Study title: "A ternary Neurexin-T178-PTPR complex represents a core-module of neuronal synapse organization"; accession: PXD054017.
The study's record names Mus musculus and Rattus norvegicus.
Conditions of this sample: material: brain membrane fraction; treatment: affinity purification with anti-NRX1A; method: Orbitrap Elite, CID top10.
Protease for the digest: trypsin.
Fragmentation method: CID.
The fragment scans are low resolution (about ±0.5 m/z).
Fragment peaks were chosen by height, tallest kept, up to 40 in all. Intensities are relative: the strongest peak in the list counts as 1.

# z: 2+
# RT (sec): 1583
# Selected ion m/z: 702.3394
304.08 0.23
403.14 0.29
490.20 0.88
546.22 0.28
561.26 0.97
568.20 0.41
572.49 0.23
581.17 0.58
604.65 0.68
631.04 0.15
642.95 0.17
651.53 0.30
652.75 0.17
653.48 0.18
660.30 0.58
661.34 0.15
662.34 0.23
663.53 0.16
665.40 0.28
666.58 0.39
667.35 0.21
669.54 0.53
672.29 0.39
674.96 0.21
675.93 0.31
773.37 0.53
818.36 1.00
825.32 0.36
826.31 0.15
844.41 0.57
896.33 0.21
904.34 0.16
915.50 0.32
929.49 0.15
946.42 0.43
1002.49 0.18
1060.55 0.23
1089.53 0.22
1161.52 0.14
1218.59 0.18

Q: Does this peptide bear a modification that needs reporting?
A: Negative.

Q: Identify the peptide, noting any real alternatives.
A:
- GQESSAALNGEVNK, probability 99%

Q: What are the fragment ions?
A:
546.22 y5
660.30 y6 +N
773.37 y7 +L
844.41 y8 +A
915.50 y9 +A
1002.49 y10 +S
1089.53 y11 +S
1218.59 y12 +E
661.34 y6 13C

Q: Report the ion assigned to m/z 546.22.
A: The signal at m/z 546.22 corresponds to y5, namely the last 5 residues (GEVNK), charge 1+.

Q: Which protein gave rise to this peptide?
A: RIKEN cDNA D430041D05 gene (D430041D05Rik, A0A2R8VKG2, Mus musculus), residues 1631 to 1644 (not unique: other genes encoding it, 1).

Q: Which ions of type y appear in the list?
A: y5, y6, y7, y8, y9, y10, y11 and y12.